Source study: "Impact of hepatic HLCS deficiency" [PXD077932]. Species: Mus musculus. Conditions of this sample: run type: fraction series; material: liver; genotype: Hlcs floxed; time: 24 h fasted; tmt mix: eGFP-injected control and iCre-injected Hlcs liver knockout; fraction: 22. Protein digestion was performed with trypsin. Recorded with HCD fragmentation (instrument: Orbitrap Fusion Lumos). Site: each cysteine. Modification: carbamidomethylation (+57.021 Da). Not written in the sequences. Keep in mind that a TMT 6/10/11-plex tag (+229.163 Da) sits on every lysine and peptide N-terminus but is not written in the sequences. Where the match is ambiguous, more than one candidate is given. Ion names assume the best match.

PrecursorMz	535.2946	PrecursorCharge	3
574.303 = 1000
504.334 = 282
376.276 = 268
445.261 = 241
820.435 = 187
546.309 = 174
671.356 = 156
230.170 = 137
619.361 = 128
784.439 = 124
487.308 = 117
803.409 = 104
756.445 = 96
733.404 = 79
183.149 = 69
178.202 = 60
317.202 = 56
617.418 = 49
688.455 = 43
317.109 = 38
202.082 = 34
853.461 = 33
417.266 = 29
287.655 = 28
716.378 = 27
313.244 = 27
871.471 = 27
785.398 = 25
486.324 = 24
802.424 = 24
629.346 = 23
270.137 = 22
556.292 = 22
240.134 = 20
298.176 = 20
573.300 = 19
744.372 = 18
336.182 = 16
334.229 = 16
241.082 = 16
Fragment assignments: 202.08: int SN | 230.17: cleaved tag | 298.18: int PIS | 317.11: int SND | 317.20: b(1) | 376.28: y(1) | 417.27: a(2) | 445.26: b(2) | 486.32: y(2)-H2O | 487.31: y(2)-NH3 | 504.33: y(2) | 546.31: a(3) | 556.29: b(3)-H2O | 574.30: b(3) | 619.36: y(3) | 671.36: b(4) | 716.38: y(4)-NH3 | 733.40: y(4) | 756.45: a(5) | 784.44: b(5) | 802.42: y(5)-H2O | 803.41: y(5)-NH3 | 820.44: y(5) | 853.46: b(6)-H2O | 871.47: b(6)
Putative peptide: SQEPISNDQK, very strong
Mods: only the fixed ones
Error: +0.0 ppm
Matched intensity: 88%
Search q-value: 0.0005
Protein: Protein LYRIC (Mtdh, Q80WJ7)
Precursor neutral mass: 1602.862 Da
Residues the ladder does not order: none